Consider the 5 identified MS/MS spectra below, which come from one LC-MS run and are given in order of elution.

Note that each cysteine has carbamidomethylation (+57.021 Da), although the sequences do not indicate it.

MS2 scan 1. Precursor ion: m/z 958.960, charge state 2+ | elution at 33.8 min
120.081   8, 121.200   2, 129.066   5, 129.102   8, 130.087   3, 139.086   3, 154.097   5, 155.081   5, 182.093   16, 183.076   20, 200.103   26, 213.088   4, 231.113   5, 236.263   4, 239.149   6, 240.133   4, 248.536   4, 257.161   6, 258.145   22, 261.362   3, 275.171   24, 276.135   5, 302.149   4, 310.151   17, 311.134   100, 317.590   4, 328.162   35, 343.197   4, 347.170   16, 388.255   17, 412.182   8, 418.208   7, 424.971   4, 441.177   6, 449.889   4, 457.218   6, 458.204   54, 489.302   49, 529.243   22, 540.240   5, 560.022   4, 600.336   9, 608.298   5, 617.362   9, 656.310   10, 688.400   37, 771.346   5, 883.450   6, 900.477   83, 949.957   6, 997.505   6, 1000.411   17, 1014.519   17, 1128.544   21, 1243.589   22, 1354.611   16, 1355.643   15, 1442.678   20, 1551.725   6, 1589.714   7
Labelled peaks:
120.081  immonium F
129.102  y1-H2O
130.087  y1-NH3
182.093  b2-H2O
183.076  b2-NH3
200.103  b2
213.088  internal PD
257.161  y2-H2O
258.145  y2-NH3
275.171  y2
276.135  internal QF
310.151  b3-H2O
311.134  b3-NH3
328.162  b3
343.197  internal QTL
347.170  internal AQF
388.255  y3
412.182  internal PDAQ
418.208  internal AQFA
457.218  b4-H2O
458.204  b4-NH3
489.302  y4
529.243  b5-NH3
600.336  y5-NH3
617.362  y5
656.310  b6-H2O
688.400  y6
771.346  b7-H2O
883.450  y8-NH3
900.477  y8
949.957  precursor-H2O^2
1000.411  b9-NH3
1014.519  y9
1243.589  y11
1354.611  y12-NH3
1442.678  y13
Candidate peptides:
* QAQFAQDNNPDAQTLQK - 99%
Mods: none
Backbone bonds with an ion: 11 of 16

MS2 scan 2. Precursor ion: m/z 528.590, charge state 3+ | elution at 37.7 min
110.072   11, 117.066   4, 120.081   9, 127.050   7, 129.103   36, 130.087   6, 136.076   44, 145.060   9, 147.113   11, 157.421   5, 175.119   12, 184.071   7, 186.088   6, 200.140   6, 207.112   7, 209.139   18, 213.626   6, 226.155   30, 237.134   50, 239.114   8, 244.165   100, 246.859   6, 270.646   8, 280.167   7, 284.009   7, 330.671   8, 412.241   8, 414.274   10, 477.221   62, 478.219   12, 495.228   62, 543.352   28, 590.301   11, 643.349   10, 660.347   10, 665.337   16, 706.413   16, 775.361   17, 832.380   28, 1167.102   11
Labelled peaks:
110.072  immonium H
117.066  internal GS-CO
127.050  internal GS-H2O
129.103  y1-H2O
130.087  y1-NH3
145.060  internal GS
147.113  y1
209.139  a2
226.155  y2-H2O
237.134  b2
239.114  b5-H2O^2
244.165  y2
330.671  y6^2
414.274  y4
477.221  b5-H2O
495.228  b5
590.301  b6-H2O
660.347  y6
665.337  b7
775.361  y7
832.380  y8
Candidate peptides:
* HVNGSLGSGDMDGLPK - 99%
Mods: none
Backbone bonds with an ion: 9 of 15
Protein match: Single-stranded DNA-binding protein 4 (SSBP4, Q9BWG4)
Taxon: Homo sapiens

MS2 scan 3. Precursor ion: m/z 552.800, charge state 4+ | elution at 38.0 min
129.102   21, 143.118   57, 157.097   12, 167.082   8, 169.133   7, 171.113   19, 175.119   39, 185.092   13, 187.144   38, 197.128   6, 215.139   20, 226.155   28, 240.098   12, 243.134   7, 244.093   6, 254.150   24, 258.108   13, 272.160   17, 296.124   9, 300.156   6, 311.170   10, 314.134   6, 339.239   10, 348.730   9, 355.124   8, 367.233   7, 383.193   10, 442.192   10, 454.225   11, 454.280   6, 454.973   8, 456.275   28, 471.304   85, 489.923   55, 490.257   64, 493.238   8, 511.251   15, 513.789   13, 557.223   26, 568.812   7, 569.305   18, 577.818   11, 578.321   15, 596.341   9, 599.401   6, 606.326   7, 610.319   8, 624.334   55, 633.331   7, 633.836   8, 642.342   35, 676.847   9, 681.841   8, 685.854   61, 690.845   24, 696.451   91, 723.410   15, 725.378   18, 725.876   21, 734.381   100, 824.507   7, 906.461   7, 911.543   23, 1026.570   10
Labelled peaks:
143.118  a2
157.097  internal PS-CO
167.082  internal PS-H2O
169.133  internal VP-CO
171.113  b2
175.119  y1
185.092  internal PS
187.144  internal LT-CO
197.128  internal VP
215.139  internal LT
226.155  internal PK
240.098  internal EQ-H2O
243.134  internal LE
244.093  internal QD
254.150  b3-H2O
258.108  internal EQ
272.160  b3
296.124  internal PSE-H2O
300.156  internal LEG
314.134  internal PSE
348.730  y6^2
367.233  b4-H2O
442.192  internal PSEQ
454.280  y4-NH3
456.275  y8^2
471.304  y4
489.923  y13^3
490.257  y13^3 13C
513.789  y9^2
557.223  internal PSEQD
568.812  y10-H2O^2
569.305  y10-NH3^2
577.818  y10^2
578.321  y10^2 13C
599.401  y5
624.334  b7-H2O
633.331  y11-H2O^2
633.836  y11-H2O^2 13C
642.342  b7
676.847  y12-H2O^2
685.854  y12^2
696.451  y6
723.410  b8-H2O
725.378  y13-H2O^2
725.876  y13-H2O^2 13C
734.381  y13^2
824.507  y7
911.543  y8
1026.570  y9
Candidate peptides:
* GLTLEGAVPSEQDSQPKPAKR - 90%
Mods: none
Backbone bonds with an ion: 13 of 20
Protein match: LIM/homeobox protein Lhx6 (LHX6, Q9UPM6)
Taxon: Homo sapiens

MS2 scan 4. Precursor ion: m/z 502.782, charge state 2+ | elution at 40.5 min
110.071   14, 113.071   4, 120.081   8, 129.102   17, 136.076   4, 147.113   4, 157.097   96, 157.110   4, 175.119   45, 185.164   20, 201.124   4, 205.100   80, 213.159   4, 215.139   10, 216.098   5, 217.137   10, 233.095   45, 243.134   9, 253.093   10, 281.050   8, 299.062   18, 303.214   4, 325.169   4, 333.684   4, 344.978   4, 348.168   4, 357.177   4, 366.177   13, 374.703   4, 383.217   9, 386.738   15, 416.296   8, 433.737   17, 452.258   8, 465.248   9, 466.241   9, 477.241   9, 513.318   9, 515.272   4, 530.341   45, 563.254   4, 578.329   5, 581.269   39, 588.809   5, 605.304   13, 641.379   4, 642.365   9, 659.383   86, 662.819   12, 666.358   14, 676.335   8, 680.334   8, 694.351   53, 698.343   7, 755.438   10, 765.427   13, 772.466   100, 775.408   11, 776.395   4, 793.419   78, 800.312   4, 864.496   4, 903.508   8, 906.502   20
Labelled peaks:
157.110  y1-H2O
175.119  y1
205.100  a2
215.139  internal IE-CO
233.095  b2
243.134  internal IE
303.214  y2
357.177  internal IEN
386.738  y6^2
416.296  y3
452.258  y7^2
513.318  y4-NH3
530.341  y4
641.379  y5-H2O
659.383  y5
755.438  y6-NH3
772.466  y6
903.508  y7
Candidate peptides:
* TMIENLKR - 99%
Mods: none
Backbone bonds with an ion: 7 of 7
Protein match: LIM/homeobox protein Lhx6 (LHX6, Q9UPM6)
Taxon: Homo sapiens

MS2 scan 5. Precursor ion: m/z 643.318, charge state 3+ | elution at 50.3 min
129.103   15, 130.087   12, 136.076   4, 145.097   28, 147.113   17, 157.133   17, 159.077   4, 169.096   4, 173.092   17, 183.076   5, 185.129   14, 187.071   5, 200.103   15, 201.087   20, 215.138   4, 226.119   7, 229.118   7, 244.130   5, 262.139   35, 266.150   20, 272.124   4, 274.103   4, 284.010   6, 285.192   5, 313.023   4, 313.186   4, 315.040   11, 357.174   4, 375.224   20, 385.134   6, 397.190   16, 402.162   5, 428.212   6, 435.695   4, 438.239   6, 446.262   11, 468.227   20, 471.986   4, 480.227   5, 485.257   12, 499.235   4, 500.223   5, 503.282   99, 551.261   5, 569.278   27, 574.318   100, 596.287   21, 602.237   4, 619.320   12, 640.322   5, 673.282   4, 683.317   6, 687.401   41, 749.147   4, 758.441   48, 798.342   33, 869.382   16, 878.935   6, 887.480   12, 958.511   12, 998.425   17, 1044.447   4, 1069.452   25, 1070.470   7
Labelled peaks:
129.103  y1-H2O
130.087  y1-NH3
145.097  a2
147.113  y1
157.133  internal AL-CO
159.077  internal DA-CO
169.096  internal AP
173.092  b2
183.076  internal AE-H2O
185.129  internal AL
187.071  internal DA
200.103  internal AQ
201.087  internal AE
229.118  internal LD
244.130  y2-H2O
262.139  y2
266.150  internal APP
272.124  internal AEA
274.103  internal SDA
313.186  internal ALAG
357.174  internal GALD
375.224  y3
397.190  internal PPAM
402.162  internal AQSD
438.239  b5
446.262  y4
468.227  internal PPAMA
499.235  internal PAMAQ
503.282  y5
551.261  b6-H2O
569.278  b6
574.318  y6
596.287  internal PPAMAQ
640.322  b7
687.401  y7
758.441  y8
887.480  y9
958.511  y10
Candidate peptides:
* TAPPAMAQSDAEALAGALDK - 99%
Mods: none
Backbone bonds with an ion: 14 of 19
Protein match: LIM/homeobox protein Lhx6 (LHX6, Q9UPM6)
Taxon: Homo sapiens

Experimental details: Sample organism: Homo sapiens. Acquired with HCD fragmentation.